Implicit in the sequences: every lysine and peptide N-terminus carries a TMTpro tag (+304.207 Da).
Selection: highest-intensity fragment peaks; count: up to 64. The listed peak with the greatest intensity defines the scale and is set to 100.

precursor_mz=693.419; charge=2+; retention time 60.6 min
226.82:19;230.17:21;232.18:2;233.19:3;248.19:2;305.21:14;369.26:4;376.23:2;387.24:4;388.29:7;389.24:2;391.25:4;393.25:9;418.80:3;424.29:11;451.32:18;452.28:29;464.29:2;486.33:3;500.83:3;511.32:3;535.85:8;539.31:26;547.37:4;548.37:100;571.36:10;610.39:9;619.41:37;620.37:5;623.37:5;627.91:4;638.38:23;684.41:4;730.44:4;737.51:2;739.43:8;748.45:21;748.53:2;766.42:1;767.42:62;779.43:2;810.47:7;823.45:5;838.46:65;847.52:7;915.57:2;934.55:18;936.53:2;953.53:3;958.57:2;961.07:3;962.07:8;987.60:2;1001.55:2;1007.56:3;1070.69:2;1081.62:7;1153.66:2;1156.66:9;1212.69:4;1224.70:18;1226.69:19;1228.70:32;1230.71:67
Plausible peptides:
1) FSVEAPK	confident
Explained intensity: 60%; Bond coverage: 6 of 6; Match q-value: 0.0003; Precursor neutral mass: 1384.823 Da
What each peak is:
y(2): 548.37
b(5): 838.46
b(4): 767.42
y(3): 619.41
b(1): 452.28
b(2): 539.31
b(3): 638.38
y(4): 748.45
y(1): 451.32
y(6): 934.55
whole tag: 305.21
a(1): 424.29
a(3): 610.39
a(4): 739.43
y(5): 847.52
a(5): 810.47
b(3)-18: 620.37
p-18^2+: 684.41
y(4)-18: 730.44
a(2): 511.32

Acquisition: The protein sample was treated with trypsin for digestion. The peptides were measured on Orbitrap Fusion Lumos.